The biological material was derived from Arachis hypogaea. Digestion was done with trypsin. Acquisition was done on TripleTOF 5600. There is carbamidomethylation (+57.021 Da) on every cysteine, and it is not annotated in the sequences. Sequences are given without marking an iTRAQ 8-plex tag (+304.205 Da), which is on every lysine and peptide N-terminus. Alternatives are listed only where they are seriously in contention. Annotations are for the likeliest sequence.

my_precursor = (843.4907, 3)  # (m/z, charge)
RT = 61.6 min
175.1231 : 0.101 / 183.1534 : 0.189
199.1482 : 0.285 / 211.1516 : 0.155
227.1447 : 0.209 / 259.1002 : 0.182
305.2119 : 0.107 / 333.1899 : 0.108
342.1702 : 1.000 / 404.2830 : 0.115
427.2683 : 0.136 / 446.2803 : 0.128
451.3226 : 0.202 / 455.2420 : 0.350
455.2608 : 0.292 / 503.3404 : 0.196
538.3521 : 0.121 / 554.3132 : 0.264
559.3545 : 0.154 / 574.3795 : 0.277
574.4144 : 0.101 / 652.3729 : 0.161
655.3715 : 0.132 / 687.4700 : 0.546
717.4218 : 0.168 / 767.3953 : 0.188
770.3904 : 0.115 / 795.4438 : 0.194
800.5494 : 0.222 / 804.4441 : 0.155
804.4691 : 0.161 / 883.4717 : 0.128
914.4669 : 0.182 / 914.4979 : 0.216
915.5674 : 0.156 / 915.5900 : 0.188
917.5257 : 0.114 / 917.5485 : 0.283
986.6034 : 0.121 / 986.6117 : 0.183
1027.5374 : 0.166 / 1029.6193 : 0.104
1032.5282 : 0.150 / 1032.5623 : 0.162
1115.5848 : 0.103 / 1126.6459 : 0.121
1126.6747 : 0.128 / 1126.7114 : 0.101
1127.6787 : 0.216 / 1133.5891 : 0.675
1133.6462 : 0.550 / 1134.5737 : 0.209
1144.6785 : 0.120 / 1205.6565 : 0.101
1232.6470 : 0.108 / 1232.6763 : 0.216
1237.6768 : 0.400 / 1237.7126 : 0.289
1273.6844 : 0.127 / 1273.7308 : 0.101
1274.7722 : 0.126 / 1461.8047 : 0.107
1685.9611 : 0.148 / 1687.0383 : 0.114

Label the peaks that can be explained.
intact tag 305.2119, b1 404.2830, y1 451.3226, b2 503.3404, y2 538.3521, b3 574.3795, b4 687.4700, b5 800.5494, y5 914.4979, b6 915.5900, b7 986.6117, b9-18 1126.6747, b9 1144.6785, y8 1237.7126, b10-18 1273.7308

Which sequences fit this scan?
VVALLDAASFPILFDNSK (99%)

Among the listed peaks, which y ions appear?
y1, y2, y5 and y8.

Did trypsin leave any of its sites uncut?
Zero missed sites.

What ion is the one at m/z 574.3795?
m/z 574.3795 is assigned as b3, that is, the first 3 residues (VVA), charge 1+.